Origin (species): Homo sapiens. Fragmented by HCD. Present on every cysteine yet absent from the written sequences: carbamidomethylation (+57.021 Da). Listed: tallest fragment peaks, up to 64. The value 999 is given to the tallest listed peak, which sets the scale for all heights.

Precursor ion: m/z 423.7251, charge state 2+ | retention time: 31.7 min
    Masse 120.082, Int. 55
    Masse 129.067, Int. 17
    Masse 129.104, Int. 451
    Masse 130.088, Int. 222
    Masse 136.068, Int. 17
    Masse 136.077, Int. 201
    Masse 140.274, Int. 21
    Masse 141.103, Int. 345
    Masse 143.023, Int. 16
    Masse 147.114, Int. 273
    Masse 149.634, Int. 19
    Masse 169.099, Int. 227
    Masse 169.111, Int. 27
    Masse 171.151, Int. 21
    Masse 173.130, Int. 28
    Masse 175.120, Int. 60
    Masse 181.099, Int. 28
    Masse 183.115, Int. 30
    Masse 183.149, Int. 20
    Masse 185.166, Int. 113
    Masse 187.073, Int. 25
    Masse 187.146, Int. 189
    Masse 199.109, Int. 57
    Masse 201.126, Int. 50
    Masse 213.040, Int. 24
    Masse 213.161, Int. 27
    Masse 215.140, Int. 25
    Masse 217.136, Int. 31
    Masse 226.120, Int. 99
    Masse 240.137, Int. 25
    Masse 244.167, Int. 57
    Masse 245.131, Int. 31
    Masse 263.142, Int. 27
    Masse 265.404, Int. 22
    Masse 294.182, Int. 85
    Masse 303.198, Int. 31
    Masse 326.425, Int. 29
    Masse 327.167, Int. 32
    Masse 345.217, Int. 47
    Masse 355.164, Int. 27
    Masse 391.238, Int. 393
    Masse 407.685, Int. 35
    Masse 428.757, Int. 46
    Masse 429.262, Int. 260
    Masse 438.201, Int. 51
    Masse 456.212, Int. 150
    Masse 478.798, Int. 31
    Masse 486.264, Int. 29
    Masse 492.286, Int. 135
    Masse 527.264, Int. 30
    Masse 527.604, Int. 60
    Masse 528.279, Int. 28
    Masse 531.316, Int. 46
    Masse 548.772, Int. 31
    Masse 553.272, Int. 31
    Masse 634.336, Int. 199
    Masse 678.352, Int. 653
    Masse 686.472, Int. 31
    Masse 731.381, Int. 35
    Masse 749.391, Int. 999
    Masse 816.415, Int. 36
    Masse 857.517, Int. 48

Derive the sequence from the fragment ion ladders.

The precursor sits at m/z 423.7251 with charge 2+, so the neutral mass is 845.436 Da.

y-ion ladder, read starting at the C-terminus, from H2O plus a proton (19.018):
y1 147.114: +128.096 = K
y2 294.182: +147.068 = F
y3 391.238: +97.056 = P
y4 492.286: +101.048 = T
y ion 678.352: +186.066 = a gap consistent with W, or A + D, or E + G
y ion 749.391: +71.039 = A
Subtracting the last y ion from MH+: 97.05 = P

From the N-terminus, the b series, with one proton (1.007) as its origin:
b2 169.099: +168.092 = a gap consistent with A + P
b3 226.120: +57.021 = G
b4 355.164: +129.044 = E
b5 456.212: +101.048 = T
b6 553.272: +97.060 = P
From the end of the b ladder to the whole peptide (MH+, less water): 275.16 = a gap consistent with F + K

Calculated mass 845.428 Da; matched peptide PAGETPFK.

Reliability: 99%
Annotated peaks: imm. F 120.082; int(AG) 129.067; y1-H2O 129.104; y1-NH3 130.088; a2 141.103; y1 147.114; b2 169.099; int(TP-H2O) 181.099; int(GE) 187.073; int(TP) 199.109; int(PF-CO) 217.136; b3 226.120; int(PF) 245.131; y2 294.182; a4 327.167; b4 355.164; y3 391.238; b5-H2O 438.201; b5 456.212; y4 492.286; b6 553.272; y6 678.352; y7-H2O 731.381; y7 749.391